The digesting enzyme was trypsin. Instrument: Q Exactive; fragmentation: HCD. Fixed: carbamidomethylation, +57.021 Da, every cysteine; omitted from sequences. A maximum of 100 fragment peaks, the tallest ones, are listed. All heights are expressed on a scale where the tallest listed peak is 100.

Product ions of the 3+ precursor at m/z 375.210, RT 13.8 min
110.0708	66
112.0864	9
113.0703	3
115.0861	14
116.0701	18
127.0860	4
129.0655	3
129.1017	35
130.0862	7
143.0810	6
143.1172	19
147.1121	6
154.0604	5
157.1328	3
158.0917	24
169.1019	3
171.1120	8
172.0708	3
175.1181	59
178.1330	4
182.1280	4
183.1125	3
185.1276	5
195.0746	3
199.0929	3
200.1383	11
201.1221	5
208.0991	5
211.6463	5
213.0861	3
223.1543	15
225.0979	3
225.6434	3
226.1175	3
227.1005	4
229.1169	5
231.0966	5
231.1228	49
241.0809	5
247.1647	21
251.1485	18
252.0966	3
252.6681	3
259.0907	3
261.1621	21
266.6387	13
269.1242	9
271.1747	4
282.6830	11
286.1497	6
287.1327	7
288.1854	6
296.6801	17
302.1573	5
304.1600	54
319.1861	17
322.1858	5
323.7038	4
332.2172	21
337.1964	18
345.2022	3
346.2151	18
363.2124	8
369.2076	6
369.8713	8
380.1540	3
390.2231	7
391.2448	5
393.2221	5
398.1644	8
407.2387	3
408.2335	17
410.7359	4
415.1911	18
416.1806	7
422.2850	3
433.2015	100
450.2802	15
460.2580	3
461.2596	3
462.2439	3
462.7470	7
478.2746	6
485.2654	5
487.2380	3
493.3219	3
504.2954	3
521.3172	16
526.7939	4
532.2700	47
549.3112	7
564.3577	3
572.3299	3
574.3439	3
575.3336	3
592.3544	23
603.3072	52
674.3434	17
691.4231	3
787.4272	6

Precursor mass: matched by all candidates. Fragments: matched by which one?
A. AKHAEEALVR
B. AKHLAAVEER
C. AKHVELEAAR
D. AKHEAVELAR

The answer is B. The number of matched b and y ions is 8 for A, 23 for B, 7 for C and 7 for D.

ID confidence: almost certain, 99%
Annotation:
- 110.0708: immonium H
- 112.0864: immonium R-NH3
- 115.0861: int AA-CO
- 143.0810: int AA
- 143.1172: int AV-CO
- 157.1328: int LA-CO
- 158.0917: y1-NH3
- 169.1019: b3^2+
- 171.1120: int AV
- 175.1181: y1
- 182.1280: b2-H2O
- 183.1125: b2-NH3
- 185.1276: int LA
- 200.1383: b2
- 201.1221: int VE-CO
- 208.0991: y3-H2O^2+
- 223.1543: int HL-CO
- 225.6434: b4^2+
- 229.1169: int VE
- 231.0966: int EE-CO
- 241.0809: int EE-H2O
- 251.1485: int HL
- 259.0907: int EE
- 261.1621: b5^2+
- 266.6387: y4^2+
- 286.1497: y2-H2O
- 287.1327: y2-NH3
- 296.6801: b6^2+
- 302.1573: y5^2+
- 304.1600: y2
- 319.1861: b3-H2O
- 322.1858: int HLA
- 337.1964: b3
- 346.2151: b7^2+
- 369.2076: parent-H2O^3+
- 393.2221: int HLAA
- 410.7359: b8^2+
- 415.1911: y3-H2O
- 422.2850: a4
- 433.2015: y3
- 450.2802: b4
- 462.7470: y8^2+
- 493.3219: a5
- 504.2954: b5-NH3
- 521.3172: b5
- 526.7939: y9^2+
- 532.2700: y4
- 564.3577: a6
- 574.3439: b6-H2O
- 592.3544: b6
- 603.3072: y5
- 674.3434: y6
- 691.4231: b7
- 787.4272: y7